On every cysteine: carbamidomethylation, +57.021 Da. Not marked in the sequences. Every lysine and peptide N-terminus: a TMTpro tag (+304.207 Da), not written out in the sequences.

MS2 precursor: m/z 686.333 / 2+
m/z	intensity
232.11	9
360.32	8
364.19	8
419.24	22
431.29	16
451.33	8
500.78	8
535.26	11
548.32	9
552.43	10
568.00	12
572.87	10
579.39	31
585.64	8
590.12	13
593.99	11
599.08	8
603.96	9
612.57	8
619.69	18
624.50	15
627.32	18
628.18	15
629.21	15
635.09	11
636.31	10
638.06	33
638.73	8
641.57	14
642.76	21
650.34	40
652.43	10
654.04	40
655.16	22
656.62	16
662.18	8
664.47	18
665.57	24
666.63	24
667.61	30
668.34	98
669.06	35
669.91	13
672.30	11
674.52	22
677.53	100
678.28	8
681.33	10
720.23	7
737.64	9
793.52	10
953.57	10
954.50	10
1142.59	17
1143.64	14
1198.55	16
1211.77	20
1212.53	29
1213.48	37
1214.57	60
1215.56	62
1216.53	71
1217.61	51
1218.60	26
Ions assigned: y2 232.11, y3 360.32, y5 548.32, y8 793.52, y9 953.57, b1 419.24, b2 579.39, b3 666.63, b4 737.64, b4-NH3 720.23, p-H2O++ 677.53
First choice: NCSASTSQGR [99%]
Modifications: only the fixed ones | Monoisotopic mass: 1370.6533 Da | Explained intensity: 17% | Organism: Homo sapiens

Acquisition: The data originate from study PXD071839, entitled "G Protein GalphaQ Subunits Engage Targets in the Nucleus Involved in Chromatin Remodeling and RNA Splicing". In terms of species, the sample is from Homo sapiens. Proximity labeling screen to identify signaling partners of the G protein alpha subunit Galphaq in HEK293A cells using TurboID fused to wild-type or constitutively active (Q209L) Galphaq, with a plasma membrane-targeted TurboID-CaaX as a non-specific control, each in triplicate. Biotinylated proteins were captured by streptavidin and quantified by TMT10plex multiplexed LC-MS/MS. Conditions of this sample: strain: HEK293A; material: cells; extract: streptavidin pulldown of biotinylated proteins; multiplexed conditions: Galphaq(Q209L)-TurboID, Galphaq(wild type)-TurboID, TurboID-CaaX control. Protease for the digest: trypsin. The instrument in this experiment was Orbitrap Fusion; ions were fragmented by CID. Fragment m/z values are accurate only to about 0.5.